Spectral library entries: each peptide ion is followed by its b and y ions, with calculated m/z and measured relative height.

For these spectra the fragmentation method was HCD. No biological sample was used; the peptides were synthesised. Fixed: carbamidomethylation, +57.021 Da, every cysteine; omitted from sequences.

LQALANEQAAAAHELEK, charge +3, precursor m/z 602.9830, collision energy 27
-----
147.1128 -- 30 <y_1>
242.1499 -- 350 <b_2>
276.1554 -- 20 <y_2>
313.1870 -- 150 <b_3>
389.2395 -- 20 <y_3>
399.2112 -- 20 <y_7^2+>
426.2711 -- 20 <b_4>
434.7298 -- 30 <y_8^2+>
470.2484 -- 20 <y_9^2+>
497.3082 -- 10 <b_5>
518.2820 -- 20 <y_4>
534.2776 -- 20 <y_10^2+>
598.7990 -- 30 <y_11^2+>
655.3409 -- 50 <y_5>
655.8204 -- 140 <y_12^2+>
691.3389 -- 330 <y_13^2+>
726.3781 -- 80 <y_6>
740.3937 -- 10 <b_7>
747.8810 -- 230 <y_14^2+>
783.3995 -- 1000 <y_15^2+>
797.4152 -- 110 <y_7>
847.4288 -- 60 <y_16^2+>
868.4523 -- 140 <y_8>
939.4894 -- 150 <y_9>
1067.5480 -- 70 <y_10>
1196.5906 -- 30 <y_11>
1310.6335 -- 20 <y_12>
1381.6707 -- 20 <y_13>
-----

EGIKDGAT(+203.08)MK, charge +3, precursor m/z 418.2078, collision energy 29
-----
147.1128 -- 1000 <y_1>
187.0713 -- 160 <b_2>
278.1533 -- 480 <y_2>
543.2773 -- 80 <b_5>
582.2803 -- 130 <y_3>
653.3174 -- 160 <y_4>
671.3359 -- 80 <b_7>
-----

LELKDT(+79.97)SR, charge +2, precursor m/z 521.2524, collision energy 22
-----
175.1190 -- 130 <y_1>
243.1339 -- 500 <b_2>
262.1510 -- 500 <y_2>
356.2180 -- 60 <b_3>
400.1891 -- 1000 <y_6^2+>
464.7104 -- 140 <y_7^2+>
558.1920 -- 230 <y_4>
599.3399 -- 90 <b_5>
686.2869 -- 260 <y_5>
780.3539 -- 200 <b_6>
799.3710 -- 510 <y_6>
-----

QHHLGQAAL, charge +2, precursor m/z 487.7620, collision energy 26
-----
132.1019 -- 240 <y_1>
203.1390 -- 290 <y_2>
266.1248 -- 30 <b_2>
274.1761 -- 60 <y_3>
287.1483 -- 20 <b_5^2+>
351.1775 -- 240 <b_6^2+>
386.6961 -- 1000 <b_7^2+>
402.2347 -- 10 <y_4>
403.1837 -- 50 <b_3>
422.2146 -- 810 <b_8^2+>
459.2562 -- 30 <y_5>
516.2678 -- 50 <b_4>
572.3402 -- 10 <y_6>
573.2892 -- 40 <b_5>
701.3478 -- 120 <b_6>
709.3992 -- 60 <y_7>
772.3849 -- 200 <b_7>
843.4220 -- 140 <b_8>
846.4581 -- 10 <y_8>
-----

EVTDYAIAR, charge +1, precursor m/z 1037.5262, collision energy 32
-----
175.1190 -- 270 <y_1>
246.1561 -- 60 <y_2>
359.2401 -- 30 <y_3>
430.2773 -- 50 <y_4>
445.1929 -- 80 <b_4>
593.3406 -- 1000 <y_5>
608.2562 -- 90 <b_5>
679.2933 -- 160 <b_6>
708.3675 -- 30 <y_6>
792.3774 -- 40 <b_7>
908.4836 -- 100 <y_8>
-----